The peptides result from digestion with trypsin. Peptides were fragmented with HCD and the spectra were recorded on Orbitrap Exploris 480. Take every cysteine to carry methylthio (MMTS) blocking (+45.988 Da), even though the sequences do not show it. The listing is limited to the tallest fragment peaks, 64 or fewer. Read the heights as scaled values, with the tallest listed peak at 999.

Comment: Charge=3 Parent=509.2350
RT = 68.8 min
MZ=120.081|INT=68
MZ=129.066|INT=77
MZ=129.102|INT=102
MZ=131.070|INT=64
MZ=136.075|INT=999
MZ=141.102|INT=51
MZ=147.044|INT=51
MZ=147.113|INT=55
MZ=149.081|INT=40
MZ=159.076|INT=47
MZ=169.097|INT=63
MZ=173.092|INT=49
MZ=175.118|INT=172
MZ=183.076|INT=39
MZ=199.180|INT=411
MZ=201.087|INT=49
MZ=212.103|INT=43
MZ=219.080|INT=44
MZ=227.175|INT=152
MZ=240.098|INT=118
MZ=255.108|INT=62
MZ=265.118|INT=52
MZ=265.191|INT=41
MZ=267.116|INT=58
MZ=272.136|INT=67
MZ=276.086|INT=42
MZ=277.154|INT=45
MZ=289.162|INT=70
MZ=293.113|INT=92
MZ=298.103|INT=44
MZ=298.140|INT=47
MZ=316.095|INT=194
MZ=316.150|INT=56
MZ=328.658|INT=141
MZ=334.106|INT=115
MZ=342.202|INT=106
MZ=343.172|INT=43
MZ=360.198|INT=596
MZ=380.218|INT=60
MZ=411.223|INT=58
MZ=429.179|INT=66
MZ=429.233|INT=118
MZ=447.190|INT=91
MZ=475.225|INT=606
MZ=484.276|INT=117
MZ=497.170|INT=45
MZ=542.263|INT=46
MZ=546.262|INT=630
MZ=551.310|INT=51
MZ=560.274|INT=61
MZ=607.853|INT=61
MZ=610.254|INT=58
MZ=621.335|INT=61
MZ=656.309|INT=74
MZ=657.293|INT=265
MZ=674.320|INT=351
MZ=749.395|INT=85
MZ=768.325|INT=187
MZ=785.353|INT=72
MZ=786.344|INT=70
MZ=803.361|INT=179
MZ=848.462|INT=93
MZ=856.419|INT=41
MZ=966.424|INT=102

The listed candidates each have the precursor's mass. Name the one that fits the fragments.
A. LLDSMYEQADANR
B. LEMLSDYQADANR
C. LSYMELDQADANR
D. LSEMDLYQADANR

Answer: A
How many b and y ions match? 12 for A, 6 for B, 6 for C and 6 for D.

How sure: 0.99
Fragment annotation: 175.12 = y1, 289.16 = y2, 360.20 = y3, 475.23 = y4, 546.26 = y5, 674.32 = y6, 803.36 = y7, 966.42 = y8, 227.18 = b2, 342.20 = b3, 429.23 = b4, 560.27 = b5, 272.14 = y2-NH3, 343.17 = y3-NH3, 265.12 = y5-NH3 2+, 656.31 = y6-H2O, 657.29 = y6-NH3, 328.66 = y6-H2O 2+, 785.35 = y7-H2O, 411.22 = b4-H2O, 542.26 = b5-H2O, 199.18 = a2, 219.08 = SM internal, 293.11 = YE internal, 298.14 = LDS-H2O internal, 316.10 = DSM-H2O internal, 316.15 = LDS internal, 334.11 = DSM internal, 447.19 = LDSM internal, 497.17 = DSMY internal, 136.08 = imm. Y